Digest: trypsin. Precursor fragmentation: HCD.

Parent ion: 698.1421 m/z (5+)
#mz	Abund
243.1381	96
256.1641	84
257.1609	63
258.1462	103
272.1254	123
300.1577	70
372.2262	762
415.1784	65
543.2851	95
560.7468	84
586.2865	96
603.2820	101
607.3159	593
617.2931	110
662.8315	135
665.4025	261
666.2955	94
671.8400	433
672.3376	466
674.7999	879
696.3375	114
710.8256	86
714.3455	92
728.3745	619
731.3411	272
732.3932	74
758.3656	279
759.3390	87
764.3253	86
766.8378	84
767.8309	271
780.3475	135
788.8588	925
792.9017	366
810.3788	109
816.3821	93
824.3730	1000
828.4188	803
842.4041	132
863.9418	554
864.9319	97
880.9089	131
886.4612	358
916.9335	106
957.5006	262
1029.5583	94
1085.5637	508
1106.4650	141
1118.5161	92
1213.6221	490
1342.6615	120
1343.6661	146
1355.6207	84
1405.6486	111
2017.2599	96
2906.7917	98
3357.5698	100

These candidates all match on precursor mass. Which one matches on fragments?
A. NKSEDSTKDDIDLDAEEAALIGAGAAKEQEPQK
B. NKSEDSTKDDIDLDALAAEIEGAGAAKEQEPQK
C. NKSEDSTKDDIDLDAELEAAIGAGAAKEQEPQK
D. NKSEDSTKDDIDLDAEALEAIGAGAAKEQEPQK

Candidate B. Matched b and y ions stand at 14 for A, 21 for B, 14 for C and 14 for D.

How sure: firm
Fragment matches:
256.1641  internal ALA
257.1609  y2-H2O
258.1462  y2-NH3
272.1254  internal AAE
300.1577  internal LDA
372.2262  y3
543.2851  y10^2+
560.7468  b10^2+
607.3159  y12^2+
617.2931  b11^2+
662.8315  y13-H2O^2+
666.2955  b12-NH3^2+
671.8400  y13^2+
672.3376  y13^2+ isotope
674.7999  b12^2+
728.3745  y14^2+
731.3411  b13^2+
758.3656  y6
780.3475  b14-NH3^2+
788.8588  b14^2+
792.9017  y15^2+
824.3730  b15^2+
828.4188  y16^2+
863.9418  y17^2+
880.9089  b16^2+
886.4612  y7
957.5006  y8
1085.5637  y10
1213.6221  y12
1342.6615  y13
1343.6661  y13 isotope